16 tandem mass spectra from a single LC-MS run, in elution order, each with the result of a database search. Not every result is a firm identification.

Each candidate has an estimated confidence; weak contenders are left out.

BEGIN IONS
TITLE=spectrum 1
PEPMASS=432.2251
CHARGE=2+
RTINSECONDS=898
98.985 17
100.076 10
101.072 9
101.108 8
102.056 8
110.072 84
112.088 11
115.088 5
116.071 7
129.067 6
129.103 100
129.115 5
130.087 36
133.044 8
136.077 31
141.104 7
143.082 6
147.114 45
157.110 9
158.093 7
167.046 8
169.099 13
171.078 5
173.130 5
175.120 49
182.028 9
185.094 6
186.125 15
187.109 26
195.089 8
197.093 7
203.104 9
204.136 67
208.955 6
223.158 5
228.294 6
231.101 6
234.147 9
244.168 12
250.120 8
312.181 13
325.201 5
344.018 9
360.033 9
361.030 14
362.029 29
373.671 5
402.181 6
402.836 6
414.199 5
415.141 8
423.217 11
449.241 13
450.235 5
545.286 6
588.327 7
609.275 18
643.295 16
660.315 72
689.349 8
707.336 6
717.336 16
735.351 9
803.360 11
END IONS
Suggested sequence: RPAYGDGK (confident, 98%)
Modifications: none
Neutral mass: 862.436 Da
Identified fragments:
  101.108 imm(K)
  112.088 imm(R-NH3)
  129.103 y1-H2O
  129.115 a1
  130.087 y1-NH3
  136.077 imm(Y)
  147.114 y1
  186.125 y2-H2O
  187.109 y2-NH3
  204.136 y2
  325.201 b3
  423.217 precursor-H2O++
  545.286 b5
  660.315 b6
  707.336 y7
  717.336 b7

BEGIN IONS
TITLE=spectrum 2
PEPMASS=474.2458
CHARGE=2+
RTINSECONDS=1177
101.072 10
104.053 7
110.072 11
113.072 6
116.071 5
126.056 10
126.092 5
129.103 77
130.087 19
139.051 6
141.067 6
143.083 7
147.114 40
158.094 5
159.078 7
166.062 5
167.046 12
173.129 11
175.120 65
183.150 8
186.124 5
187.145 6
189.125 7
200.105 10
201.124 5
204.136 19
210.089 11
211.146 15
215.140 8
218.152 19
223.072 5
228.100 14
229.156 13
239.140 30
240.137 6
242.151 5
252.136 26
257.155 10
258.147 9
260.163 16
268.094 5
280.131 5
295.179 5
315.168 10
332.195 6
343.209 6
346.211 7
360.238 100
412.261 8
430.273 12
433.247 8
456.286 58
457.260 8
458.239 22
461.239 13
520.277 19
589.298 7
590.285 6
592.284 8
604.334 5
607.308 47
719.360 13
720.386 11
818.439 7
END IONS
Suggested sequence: GTS[Dehydrated]LSSTQGK (leaning, 70%) or GT[Dehydrated]SLSSTQGK (doubtful, 20%)
These differ only in where the modification sits.
Neutral mass: 946.477 Da
Identified fragments under the best match:
  101.072 imm(Q)
  129.103 y1-H2O
  130.087 y1-NH3
  141.067 b2-H2O
  147.114 y1
  159.078 b2
  186.124 y2-H2O
  200.105 a3
  204.136 y2
  210.089 b3-H2O
  228.100 b3
  315.168 y3-NH3
  332.195 y3
  433.247 y4
  520.277 y5
  589.298 y6-H2O
  590.285 y6-NH3
  607.308 y6

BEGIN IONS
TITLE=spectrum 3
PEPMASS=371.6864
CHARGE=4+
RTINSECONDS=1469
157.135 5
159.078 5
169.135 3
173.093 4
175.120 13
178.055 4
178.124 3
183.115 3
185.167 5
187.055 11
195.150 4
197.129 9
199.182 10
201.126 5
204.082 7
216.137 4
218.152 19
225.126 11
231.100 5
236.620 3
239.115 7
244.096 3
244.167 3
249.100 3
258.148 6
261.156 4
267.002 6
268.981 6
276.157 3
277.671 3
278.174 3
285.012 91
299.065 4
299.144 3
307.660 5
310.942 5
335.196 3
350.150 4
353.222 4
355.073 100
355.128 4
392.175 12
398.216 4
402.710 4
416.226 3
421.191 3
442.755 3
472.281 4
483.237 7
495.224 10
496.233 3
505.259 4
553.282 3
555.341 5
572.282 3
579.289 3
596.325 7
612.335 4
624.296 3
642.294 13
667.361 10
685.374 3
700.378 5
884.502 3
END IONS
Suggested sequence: C[Carbamidomethyl]AETHALGRPGDAK isolated at M+1 (doubtful, 30%)
Neutral mass: 1482.716 Da (M+1 peak)
Identified fragments:
  201.126 y2-NH3
  204.082 a2
  218.152 y2
  392.175 b7++
  442.755 y9++
  700.378 y7
  884.502 y9

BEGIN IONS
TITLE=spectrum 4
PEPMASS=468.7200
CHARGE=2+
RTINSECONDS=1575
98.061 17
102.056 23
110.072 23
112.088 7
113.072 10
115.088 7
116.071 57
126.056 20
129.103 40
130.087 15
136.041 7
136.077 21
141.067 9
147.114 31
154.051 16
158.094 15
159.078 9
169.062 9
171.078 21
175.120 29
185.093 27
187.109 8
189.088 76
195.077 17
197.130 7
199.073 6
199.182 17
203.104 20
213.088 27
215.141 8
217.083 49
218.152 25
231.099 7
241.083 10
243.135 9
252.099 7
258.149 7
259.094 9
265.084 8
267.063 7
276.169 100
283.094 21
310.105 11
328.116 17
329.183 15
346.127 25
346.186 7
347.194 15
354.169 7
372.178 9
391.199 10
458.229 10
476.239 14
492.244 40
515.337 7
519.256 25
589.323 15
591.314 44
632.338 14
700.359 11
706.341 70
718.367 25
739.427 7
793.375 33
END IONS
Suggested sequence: [Acetyl]-TSDVTDTR (fairly confident, 90%)
Modifications: acetylation on the N-terminus
Neutral mass: 935.425 Da
Identified fragments:
  112.088 imm(R-NH3)
  116.071 a1
  158.094 y1-NH3
  175.120 y1
  203.104 a2
  213.088 b2-H2O
  231.099 b2
  276.169 y2
  328.116 b3-H2O
  346.127 b3
  391.199 y3
  492.244 y4
  591.314 y5
  706.341 y6
  793.375 y7

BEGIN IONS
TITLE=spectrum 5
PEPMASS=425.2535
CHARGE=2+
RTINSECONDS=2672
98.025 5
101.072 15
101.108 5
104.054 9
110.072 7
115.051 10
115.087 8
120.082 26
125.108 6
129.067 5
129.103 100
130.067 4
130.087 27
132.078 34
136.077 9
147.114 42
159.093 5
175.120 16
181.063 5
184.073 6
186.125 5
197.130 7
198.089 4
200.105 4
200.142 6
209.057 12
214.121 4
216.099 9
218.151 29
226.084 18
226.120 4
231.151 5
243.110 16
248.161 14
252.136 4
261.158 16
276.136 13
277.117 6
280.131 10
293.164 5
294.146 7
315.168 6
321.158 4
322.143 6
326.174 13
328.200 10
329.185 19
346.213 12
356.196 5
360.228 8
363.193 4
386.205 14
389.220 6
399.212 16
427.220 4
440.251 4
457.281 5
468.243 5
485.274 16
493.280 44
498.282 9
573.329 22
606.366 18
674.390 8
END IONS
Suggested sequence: KFPLDTK isolated at M+1 (fairly confident, 95%)
Modifications: none
Neutral mass: 848.492 Da (M+1 peak)
Identified fragments:
  101.108 a1
  120.082 imm(F)
  129.103 y1-H2O
  130.087 y1-NH3
  147.114 y1
  248.161 y2
  356.196 b3-NH3
  363.193 y3
  573.329 y5

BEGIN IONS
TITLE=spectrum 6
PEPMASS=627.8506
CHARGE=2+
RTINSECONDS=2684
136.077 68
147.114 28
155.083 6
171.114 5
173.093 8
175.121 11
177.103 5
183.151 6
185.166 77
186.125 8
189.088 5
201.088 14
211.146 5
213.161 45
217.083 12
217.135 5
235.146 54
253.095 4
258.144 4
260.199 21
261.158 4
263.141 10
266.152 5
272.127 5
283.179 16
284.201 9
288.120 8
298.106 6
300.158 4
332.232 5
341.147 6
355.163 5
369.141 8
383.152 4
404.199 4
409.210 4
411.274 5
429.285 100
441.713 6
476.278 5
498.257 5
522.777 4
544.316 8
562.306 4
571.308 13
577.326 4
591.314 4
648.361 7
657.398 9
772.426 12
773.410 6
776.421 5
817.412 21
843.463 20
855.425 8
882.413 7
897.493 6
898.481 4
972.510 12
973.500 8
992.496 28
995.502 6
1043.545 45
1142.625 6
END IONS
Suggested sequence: LPFEK[Carbamidomethyl]AHDIK (doubtful, 20%) or LPFEKAH[Carbamidomethyl]DIK (doubtful, 15%)
These differ only in where the modification sits.
Neutral mass: 1253.687 Da
Identified fragments under the best match:
  147.114 y1
  183.151 a2
  211.146 b2
  260.199 y2
  498.257 b8++
  522.777 y8++
  562.306 y9-H2O++
  571.308 y9++
  897.493 y7
  995.502 b8

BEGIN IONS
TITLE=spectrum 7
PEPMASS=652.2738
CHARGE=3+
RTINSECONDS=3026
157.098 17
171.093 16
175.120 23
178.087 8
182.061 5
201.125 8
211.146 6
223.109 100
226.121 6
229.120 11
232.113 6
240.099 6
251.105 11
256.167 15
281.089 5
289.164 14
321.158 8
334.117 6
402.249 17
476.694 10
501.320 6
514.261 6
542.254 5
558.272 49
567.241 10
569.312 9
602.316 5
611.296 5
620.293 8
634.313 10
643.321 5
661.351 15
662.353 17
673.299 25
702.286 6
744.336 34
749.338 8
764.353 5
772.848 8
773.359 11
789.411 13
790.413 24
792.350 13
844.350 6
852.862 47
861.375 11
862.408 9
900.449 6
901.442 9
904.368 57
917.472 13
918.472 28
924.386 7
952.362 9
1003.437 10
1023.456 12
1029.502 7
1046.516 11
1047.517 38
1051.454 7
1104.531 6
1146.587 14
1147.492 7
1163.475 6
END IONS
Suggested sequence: SYC[Carbamidomethyl]RPQC[Carbamidomethyl]VC[Carbamidomethyl]AN[Deamidated]GYYR (confident, 99%)
Modifications: carbamidomethylation on C3, carbamidomethylation on C7, carbamidomethylation on C9 and deamidation on N11
Neutral mass: 1953.800 Da
Identified fragments:
  175.120 y1
  223.109 a2
  226.121 int PQ
  251.105 b2
  321.158 y2-NH3
  476.694 b7++
  542.254 int C[Carbamidomethyl]RPQ
  558.272 y4
  567.241 b4
  673.299 y5
  744.336 y6
  764.353 a6
  772.848 y12++
  792.350 b6
  844.350 y13-NH3++
  852.862 y13++
  904.368 y7
  1003.437 y8
  1023.456 a8
  1051.454 b8
  1163.475 y9

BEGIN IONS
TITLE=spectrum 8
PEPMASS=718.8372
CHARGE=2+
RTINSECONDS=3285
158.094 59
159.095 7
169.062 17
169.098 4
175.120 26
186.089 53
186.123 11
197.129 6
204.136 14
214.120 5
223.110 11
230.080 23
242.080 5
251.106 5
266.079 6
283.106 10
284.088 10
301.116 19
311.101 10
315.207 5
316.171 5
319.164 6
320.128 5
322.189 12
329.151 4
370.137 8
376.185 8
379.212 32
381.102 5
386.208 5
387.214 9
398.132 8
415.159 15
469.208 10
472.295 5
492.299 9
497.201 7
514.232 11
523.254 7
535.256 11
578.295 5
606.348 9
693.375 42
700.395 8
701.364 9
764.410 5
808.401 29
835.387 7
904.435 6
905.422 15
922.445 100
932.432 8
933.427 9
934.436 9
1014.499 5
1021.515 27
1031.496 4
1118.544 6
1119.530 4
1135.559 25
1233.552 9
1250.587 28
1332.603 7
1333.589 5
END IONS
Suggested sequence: NADNVNDSNIGFR isolated at M+1 (confident, 99%)
Modifications: none
Neutral mass: 1435.660 Da (M+1 peak)
Identified fragments:
  158.094 a2
  159.095 a2 M+1
  169.062 b2-NH3
  175.120 y1
  186.089 b2
  214.120 int NV
  230.080 int DN
  283.106 b3-H2O
  284.088 b3-NH3
  301.116 b3
  322.189 y2
  329.151 int DNV
  379.212 y3
  398.132 b4-NH3
  415.159 b4
  492.299 y4
  497.201 b5-NH3
  514.232 b5
  693.375 y6
  808.401 y7
  904.435 y8-H2O
  905.422 y8-NH3
  922.445 y8
  1021.515 y9
  1135.559 y10
  1233.552 y11-NH3
  1250.587 y11

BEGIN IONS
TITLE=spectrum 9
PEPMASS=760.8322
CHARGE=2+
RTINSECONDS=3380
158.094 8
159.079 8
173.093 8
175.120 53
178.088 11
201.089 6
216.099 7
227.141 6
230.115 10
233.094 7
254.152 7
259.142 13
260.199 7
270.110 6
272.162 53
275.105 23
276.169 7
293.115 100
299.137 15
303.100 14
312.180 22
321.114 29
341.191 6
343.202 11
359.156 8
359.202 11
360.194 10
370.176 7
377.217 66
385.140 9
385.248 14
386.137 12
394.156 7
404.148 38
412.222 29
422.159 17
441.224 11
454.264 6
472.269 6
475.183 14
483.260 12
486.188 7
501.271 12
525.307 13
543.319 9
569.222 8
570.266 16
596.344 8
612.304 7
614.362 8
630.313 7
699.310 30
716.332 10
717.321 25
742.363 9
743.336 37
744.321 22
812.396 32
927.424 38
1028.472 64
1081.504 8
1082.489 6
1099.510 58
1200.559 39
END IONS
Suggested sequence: [Acetyl]-DYTATDLEEEHR (leaning, 80%)
Neutral mass: 1519.650 Da
Identified fragments:
  158.094 y1-NH3
  173.093 int TA
  175.120 y1
  293.115 a2
  303.100 b2-H2O
  312.180 y2
  321.114 b2
  404.148 b3-H2O
  422.159 b3
  441.224 y3
  475.183 b4-H2O
  570.266 y4
  699.310 y5
  812.396 y6
  927.424 y7
  1028.472 y8
  1081.504 y9-H2O
  1082.489 y9-NH3
  1099.510 y9
  1200.559 y10

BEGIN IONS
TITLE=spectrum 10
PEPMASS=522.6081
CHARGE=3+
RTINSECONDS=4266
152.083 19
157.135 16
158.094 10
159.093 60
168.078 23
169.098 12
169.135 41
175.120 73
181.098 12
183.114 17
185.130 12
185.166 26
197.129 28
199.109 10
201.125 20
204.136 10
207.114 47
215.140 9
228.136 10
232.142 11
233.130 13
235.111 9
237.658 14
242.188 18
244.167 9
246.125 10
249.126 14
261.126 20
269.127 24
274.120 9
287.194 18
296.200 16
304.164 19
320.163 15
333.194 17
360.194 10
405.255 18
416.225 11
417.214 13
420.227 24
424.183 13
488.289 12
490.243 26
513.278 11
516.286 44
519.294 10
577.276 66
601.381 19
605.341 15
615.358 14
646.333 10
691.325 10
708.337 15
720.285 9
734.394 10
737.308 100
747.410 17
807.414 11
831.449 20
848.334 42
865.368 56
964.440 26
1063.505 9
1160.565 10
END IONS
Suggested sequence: IKYPVVQC[Carbamidomethyl]SWER isolated at M+1 (confident, 99%)
Modifications: carbamidomethylation on C8
Neutral mass: 1564.802 Da (M+1 peak)
Identified fragments:
  158.094 y1-NH3
  159.093 imm(W)
  169.135 int PV-CO
  175.120 y1
  197.129 int PV
  228.136 int VQ
  233.130 int YP-CO
  242.188 b2
  246.125 int SW-CO
  261.126 int YP
  274.120 int SW
  296.200 int PVV
  304.164 y2
  360.194 int YPV
  405.255 b3
  424.183 y6-H2O++
  488.289 int KYPV
  490.243 y3
  577.276 y4
  601.381 b5
  720.285 y5-NH3
  737.308 y5
  848.334 y6-NH3
  865.368 y6
  964.440 y7
  1063.505 y8
  1160.565 y9

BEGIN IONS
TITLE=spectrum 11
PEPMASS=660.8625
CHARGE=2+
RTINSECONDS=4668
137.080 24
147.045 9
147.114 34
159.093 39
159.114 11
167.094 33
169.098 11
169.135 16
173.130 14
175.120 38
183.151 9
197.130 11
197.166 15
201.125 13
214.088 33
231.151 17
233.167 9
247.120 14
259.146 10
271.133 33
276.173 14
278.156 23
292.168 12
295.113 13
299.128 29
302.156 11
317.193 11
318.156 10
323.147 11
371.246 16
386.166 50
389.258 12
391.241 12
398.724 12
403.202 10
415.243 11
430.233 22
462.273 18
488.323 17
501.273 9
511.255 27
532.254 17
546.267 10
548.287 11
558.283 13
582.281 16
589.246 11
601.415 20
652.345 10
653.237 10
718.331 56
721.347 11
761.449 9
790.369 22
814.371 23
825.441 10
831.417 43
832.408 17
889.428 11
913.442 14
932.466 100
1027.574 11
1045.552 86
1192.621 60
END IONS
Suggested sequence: KFITLWENNR (confident, 99%)
Modifications: none
Neutral mass: 1319.710 Da
Identified fragments:
  159.093 imm(W)
  175.120 y1
  259.146 b2-NH3
  276.173 b2
  371.246 b3-H2O
  389.258 b3
  532.254 y4
  652.345 precursor-NH3++
  718.331 y5
  831.417 y6
  932.466 y7
  1045.552 y8
  1192.621 y9

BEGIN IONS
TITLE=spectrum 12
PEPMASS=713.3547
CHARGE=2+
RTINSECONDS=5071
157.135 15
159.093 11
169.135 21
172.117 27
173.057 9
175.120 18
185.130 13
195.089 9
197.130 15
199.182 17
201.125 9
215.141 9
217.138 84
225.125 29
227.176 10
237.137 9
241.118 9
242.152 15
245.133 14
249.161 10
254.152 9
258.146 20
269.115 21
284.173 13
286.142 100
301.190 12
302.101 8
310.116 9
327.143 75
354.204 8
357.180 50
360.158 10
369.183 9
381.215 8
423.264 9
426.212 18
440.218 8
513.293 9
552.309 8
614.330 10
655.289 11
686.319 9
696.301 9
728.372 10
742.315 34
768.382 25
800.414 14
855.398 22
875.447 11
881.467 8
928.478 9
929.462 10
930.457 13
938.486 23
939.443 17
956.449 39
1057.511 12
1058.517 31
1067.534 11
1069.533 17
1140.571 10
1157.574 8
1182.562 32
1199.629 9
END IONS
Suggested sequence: DGLALTLSNDVHGN (confident, 99%)
Modifications: none
Neutral mass: 1424.695 Da
Identified fragments:
  173.057 b2
  242.152 int GLA
  258.146 a3
  286.142 b3
  310.116 y3-NH3
  327.143 y3
  357.180 b4
  426.212 y4
  655.289 y6
  742.315 y7
  855.398 y8
  956.449 y9
  1069.533 y10
  1140.571 y11

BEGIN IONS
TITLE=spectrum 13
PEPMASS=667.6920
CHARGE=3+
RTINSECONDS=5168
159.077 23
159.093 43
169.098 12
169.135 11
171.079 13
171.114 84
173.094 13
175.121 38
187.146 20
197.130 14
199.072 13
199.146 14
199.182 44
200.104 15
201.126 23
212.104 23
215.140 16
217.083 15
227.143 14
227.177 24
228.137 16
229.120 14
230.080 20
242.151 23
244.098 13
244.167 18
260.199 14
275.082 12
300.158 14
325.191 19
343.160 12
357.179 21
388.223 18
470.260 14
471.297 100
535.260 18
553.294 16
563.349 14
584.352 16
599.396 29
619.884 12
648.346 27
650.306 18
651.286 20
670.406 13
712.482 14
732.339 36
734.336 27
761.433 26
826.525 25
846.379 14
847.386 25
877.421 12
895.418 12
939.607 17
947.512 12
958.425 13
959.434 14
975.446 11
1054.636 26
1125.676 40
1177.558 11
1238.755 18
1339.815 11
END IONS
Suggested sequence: VATDNC[Carbamidomethyl]TLADLNLKPNLK isolated at M+1 (confident, 98%)
Modifications: carbamidomethylation on C6
Neutral mass: 2000.054 Da (M+1 peak)
Identified fragments:
  171.114 b2
  244.167 a3
  260.199 y2
  300.158 int LAD
  325.191 int PNL
  471.297 y4
  563.349 y10++
  599.396 y5
  619.884 y11++
  670.406 y12++
  712.482 y6
  826.525 y7
  939.607 y8
  1054.636 y9
  1125.676 y10
  1238.755 y11
  1339.815 y12

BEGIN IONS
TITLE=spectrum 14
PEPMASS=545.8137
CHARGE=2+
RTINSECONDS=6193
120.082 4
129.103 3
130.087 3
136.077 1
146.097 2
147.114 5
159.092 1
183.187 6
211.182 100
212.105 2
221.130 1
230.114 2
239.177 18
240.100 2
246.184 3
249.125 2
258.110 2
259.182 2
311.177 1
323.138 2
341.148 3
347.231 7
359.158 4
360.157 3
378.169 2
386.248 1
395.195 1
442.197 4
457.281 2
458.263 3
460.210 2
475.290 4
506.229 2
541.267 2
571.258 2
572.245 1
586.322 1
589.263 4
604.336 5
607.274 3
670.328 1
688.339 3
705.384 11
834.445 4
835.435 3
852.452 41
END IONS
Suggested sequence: [Delta:H(2)C(2)]-VIFTEQTVK (leaning, 80%)
Neutral mass: 1089.613 Da
Identified fragments:
  120.082 imm(F)
  129.103 y1-H2O
  130.087 y1-NH3
  147.114 y1
  211.182 a2
  212.105 int QT-H2O
  221.130 int FT-CO
  230.114 int QT
  239.177 b2
  240.100 int EQ-H2O
  246.184 y2
  249.125 int FT
  258.110 int EQ
  341.148 int TEQ-H2O
  347.231 y3
  359.158 int TEQ
  360.157 int FTE-H2O
  378.169 int FTE
  386.248 b3
  457.281 y4-H2O
  458.263 y4-NH3
  460.210 int TEQT
  475.290 y4
  506.229 int FTEQ
  586.322 y5-H2O
  604.336 y5
  705.384 y6
  834.445 y7-H2O
  835.435 y7-NH3
  852.452 y7

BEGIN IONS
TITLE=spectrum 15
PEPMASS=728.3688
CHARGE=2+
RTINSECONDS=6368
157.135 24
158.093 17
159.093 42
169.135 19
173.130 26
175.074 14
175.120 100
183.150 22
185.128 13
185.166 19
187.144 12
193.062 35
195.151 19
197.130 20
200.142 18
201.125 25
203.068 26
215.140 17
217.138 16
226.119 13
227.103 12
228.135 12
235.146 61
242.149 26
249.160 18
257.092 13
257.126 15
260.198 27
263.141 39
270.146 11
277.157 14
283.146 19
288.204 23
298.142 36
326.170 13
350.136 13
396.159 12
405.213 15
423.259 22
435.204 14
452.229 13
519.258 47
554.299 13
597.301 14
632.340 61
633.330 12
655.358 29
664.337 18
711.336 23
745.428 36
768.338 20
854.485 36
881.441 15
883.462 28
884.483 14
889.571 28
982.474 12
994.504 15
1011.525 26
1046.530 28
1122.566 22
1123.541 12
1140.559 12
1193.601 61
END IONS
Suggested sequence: DSLQQDITMYIK isolated at M+1 (fairly confident, 90%) or DSLQ[Deamidated]QDITMYIK (doubtful, 5%)
A deamidated peptide is hard to tell from a heavier isotope of the unmodified one.
Modifications: none
Neutral mass: 1454.723 Da (M+1 peak)
Identified fragments under the best match:
  175.074 a2
  203.068 b2
  260.198 y2
  298.142 b3-H2O
  423.259 y3
  554.299 y4
  655.358 y5
  883.462 y7
  994.504 y8-NH3
  1011.525 y8
  1122.566 y9-NH3

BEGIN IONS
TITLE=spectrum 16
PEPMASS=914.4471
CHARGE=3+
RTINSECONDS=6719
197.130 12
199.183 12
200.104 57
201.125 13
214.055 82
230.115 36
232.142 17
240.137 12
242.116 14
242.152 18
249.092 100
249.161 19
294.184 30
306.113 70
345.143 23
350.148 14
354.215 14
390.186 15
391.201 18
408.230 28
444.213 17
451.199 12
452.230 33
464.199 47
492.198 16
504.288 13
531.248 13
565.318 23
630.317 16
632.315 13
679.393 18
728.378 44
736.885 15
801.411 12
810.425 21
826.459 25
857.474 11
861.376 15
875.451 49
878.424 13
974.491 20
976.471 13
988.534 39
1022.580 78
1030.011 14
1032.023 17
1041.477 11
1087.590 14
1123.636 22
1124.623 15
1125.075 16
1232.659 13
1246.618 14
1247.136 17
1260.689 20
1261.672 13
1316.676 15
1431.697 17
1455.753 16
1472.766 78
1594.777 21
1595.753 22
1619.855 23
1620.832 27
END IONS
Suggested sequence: TM[Oxidation]GWSVTENVFPDHTPVFGTLNFK isolated at M+1 (confident, 99%)
Modifications: oxidation on M2
Neutral mass: 2740.319 Da (M+1 peak)
Identified fragments:
  197.130 int PV
  201.125 int VT
  242.116 b3-CH4SO
  249.092 b2
  294.184 y2
  306.113 b3
  345.143 int TEN
  350.148 int PDH
  391.201 y3-NH3
  408.230 y3
  444.213 int VTEN
  451.199 int PDHT
  464.199 a4
  492.198 b4
  504.288 y4-NH3
  679.393 y6
  728.378 y13-NH3++
  736.885 y13++
  801.411 y14-H2O++
  810.425 y14++
  826.459 y7
  1022.580 y9
  1032.023 y18++
  1123.636 y10
  1125.075 y20++
  1246.618 y22++
  1260.689 y11
  1455.753 y13-NH3
  1472.766 y13
  1619.855 y14

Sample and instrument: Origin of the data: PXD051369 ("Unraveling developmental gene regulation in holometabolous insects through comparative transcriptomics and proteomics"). The sample comes from Bombyx mori. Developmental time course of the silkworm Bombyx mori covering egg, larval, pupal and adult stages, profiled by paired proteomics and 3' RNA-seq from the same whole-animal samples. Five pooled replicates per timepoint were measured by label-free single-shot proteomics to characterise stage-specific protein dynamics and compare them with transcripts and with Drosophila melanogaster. Experimental condition: material: whole animal; time: egg, freshly laid (white); stage: egg. Proteins were cut into peptides with trypsin. MS2 spectra: HCD, acquired on Orbitrap Exploris 480.